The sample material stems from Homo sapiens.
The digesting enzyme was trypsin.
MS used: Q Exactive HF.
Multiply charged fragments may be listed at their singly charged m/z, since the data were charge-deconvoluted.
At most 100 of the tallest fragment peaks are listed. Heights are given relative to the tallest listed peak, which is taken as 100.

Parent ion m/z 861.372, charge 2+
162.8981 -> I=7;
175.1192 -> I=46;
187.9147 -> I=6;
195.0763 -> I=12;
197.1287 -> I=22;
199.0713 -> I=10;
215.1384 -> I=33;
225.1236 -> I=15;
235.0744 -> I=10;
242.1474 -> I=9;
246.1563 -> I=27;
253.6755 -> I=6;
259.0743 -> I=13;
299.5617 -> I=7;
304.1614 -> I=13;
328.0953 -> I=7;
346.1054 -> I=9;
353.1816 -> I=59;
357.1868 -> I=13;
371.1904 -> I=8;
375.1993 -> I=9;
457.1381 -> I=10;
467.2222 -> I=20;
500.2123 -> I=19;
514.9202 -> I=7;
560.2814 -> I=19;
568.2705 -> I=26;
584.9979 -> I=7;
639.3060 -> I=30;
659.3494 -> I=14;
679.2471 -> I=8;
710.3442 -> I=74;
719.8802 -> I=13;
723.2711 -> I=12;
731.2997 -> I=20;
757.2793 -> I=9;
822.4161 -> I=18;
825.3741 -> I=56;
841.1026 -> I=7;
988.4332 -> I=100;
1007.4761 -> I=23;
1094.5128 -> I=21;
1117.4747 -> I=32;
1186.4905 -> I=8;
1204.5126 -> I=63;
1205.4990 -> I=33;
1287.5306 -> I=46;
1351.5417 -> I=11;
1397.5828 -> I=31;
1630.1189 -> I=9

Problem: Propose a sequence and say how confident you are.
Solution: EIQM[Oxidation]SEYDAATYER (very strong, 99%)

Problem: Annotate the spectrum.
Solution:
  175.1192 y1 +R
  304.1614 y2 +E
  467.2222 y3 +Y
  568.2705 y4 +T
  639.3060 y5 +A
  710.3442 y6 +A
  825.3741 y7 +D
  988.4332 y8 +Y
  1117.4747 y9 +E
  1204.5126 y10 +S
  1351.5417 y11 +M[Oxidation]
  371.1904 b3 +EIQ
  1186.4905 y10-H2O
  731.2997 y12-H2O^2
  225.1236 b2-H2O
  353.1816 b3-H2O
  500.2123 b4-H2O
  215.1384 a2
  235.0744 int M[Oxidation]S
  242.1474 int IQ

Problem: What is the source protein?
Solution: von Willebrand factor A domain-containing protein 8 (VWA8, A3KMH1), residues 1629 to 1642.

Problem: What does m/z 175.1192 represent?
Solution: That peak, m/z 175.1192, is y1: the last residue (R), charge 1+.